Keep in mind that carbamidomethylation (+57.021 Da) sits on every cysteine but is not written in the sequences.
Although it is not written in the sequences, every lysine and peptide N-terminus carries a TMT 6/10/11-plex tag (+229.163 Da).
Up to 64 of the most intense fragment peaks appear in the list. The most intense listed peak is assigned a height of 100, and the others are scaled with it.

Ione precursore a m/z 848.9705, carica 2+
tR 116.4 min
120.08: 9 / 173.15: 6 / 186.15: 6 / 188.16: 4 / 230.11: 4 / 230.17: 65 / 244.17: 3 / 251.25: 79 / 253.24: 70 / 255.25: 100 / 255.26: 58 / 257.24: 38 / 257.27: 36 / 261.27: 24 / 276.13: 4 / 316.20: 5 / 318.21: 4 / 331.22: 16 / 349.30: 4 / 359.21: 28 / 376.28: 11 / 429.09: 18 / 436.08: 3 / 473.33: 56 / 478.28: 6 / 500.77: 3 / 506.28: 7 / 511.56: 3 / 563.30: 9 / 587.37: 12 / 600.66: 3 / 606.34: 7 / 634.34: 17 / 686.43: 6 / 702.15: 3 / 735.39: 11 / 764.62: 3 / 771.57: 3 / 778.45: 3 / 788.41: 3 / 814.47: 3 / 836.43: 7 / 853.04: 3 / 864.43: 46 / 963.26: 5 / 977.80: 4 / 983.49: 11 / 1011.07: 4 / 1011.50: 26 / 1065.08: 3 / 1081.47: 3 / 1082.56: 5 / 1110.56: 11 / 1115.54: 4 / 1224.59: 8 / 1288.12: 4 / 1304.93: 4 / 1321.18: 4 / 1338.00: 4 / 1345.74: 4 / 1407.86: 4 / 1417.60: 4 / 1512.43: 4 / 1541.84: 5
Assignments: 376.28 y1 | 473.33 y2 | 587.37 y3 | 686.43 y4 | 359.21 b1 | 506.28 b2 | 563.30 b3 | 634.34 b4 | 735.39 b5 | 864.43 b6 | 1011.50 b7 | 1110.56 b8 | 1224.59 b9 | 331.22 a1 | 478.28 a2 | 606.34 a4 | 836.43 a6 | 1082.56 a8 | 230.11 GAT internal | 276.13 FGA internal | 120.08 imm F | 230.17 whole tag
Proposed sequence: EFGATEFVNPK (0.99)
Chemical formula: C73[13C]8H123N15[15N]2O22
Monoisotopic mass: 1695.9238 Da
Protein match: S-(hydroxymethyl)glutathione dehydrogenase (A0A3Q2DLU3)
Stretches of unproven order: none

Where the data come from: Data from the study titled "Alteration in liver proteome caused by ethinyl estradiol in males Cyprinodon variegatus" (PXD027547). The analysed material came from Cyprinodon variegatus. Conditions of this sample: run type: fraction series; material: liver; sex: male; TMT mix: 5 ethinyl estradiol 100 ng/L pools and 5 solvent control (DMSO) pools; time: 7 days exposure. The sample was digested using trypsin. Instrument = LTQ Orbitrap Elite.